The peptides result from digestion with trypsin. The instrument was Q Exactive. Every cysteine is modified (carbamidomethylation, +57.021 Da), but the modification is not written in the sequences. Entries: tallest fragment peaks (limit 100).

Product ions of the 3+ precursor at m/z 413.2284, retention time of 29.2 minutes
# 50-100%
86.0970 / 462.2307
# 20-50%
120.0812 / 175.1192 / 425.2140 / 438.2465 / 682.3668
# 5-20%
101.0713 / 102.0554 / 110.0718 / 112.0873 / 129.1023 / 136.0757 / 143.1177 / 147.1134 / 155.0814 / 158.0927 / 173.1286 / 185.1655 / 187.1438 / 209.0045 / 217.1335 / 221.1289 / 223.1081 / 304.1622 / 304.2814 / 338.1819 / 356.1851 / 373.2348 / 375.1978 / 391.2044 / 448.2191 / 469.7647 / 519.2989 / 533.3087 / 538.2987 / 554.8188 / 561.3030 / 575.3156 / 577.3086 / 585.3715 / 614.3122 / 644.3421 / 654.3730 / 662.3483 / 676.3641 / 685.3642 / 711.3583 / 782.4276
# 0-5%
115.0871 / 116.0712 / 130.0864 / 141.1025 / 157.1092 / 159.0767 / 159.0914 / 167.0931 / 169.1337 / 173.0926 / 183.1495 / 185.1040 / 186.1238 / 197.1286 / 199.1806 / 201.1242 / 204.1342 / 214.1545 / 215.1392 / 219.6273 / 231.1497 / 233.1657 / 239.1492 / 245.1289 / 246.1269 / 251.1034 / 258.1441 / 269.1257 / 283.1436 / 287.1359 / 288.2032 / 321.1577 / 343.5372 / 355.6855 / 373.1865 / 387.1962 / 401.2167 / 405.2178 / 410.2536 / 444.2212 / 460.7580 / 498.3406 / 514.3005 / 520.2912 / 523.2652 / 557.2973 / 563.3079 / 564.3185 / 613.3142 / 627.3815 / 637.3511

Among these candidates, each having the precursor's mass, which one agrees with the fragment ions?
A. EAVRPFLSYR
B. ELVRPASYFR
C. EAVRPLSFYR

The peptide is EAVRPFLSYR (A). Matches among the b and y ions: 9 for A, 2 for B and 7 for C.

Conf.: near certain
Assigned peaks:
175.1192	y(1)
338.1819	y(2)
425.2140	y(3)
538.2987	y(4)
685.3642	y(5)
782.4276	y(6)
469.7647	y(7) 2+
519.2989	y(8) 2+
554.8188	y(9) 2+
157.1092	y(1)-H2O
158.0927	y(1)-NH3
321.1577	y(2)-NH3
520.2912	y(4)-H2O
460.7580	y(7)-H2O 2+
438.2465	b(4)-H2O
219.6273	b(4)-H2O 2+
682.3668	b(6)-H2O
102.0554	a(1)
173.0926	a(2)
173.1286	int(LS-CO)
201.1242	int(LS)
217.1335	int(PF-CO)
223.1081	int(SY-CO)
245.1289	int(PF)
251.1034	int(SY)
86.0970	imm L/I
112.0873	imm R-NH3
120.0812	imm F
136.0757	imm Y